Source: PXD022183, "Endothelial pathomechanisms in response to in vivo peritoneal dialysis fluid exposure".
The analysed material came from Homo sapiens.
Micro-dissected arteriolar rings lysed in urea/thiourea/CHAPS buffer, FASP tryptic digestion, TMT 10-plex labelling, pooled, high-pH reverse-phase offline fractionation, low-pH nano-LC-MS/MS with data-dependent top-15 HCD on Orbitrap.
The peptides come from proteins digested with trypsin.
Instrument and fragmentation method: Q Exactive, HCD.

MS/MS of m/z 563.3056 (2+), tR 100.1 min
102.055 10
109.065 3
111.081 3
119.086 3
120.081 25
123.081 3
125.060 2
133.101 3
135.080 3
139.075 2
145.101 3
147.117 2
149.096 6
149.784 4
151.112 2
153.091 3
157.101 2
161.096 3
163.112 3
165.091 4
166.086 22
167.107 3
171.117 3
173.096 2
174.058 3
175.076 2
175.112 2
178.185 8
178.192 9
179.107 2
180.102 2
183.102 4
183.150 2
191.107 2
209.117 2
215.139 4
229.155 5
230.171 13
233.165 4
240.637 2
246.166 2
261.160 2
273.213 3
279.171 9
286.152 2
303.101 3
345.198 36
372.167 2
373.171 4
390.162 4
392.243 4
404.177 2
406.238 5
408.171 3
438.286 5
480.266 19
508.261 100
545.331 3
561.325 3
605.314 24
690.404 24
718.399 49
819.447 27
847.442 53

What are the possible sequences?
  [+229.1629]-DYPLELF (98%)

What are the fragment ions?
- b2, 508.261
- b5, 847.442
- b4, 718.399
- b1, 345.198
- a5, 819.447
- immonium F, 120.081
- a4, 690.404
- b3, 605.314
- y1, 166.086
- a2, 480.266
- cleaved tag, 230.171
- immonium E, 102.055
- y2, 279.171
- y2-H2O, 261.160

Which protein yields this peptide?
2-oxoisovalerate dehydrogenase subunit alpha, mitochondrial (BCKDHA, P12694), residues 168 to 174.

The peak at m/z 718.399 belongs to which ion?
Peak at m/z 718.399, assigned b4: the first 4 residues (DYPL), charge 1+.

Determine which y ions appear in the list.
y1 and y2.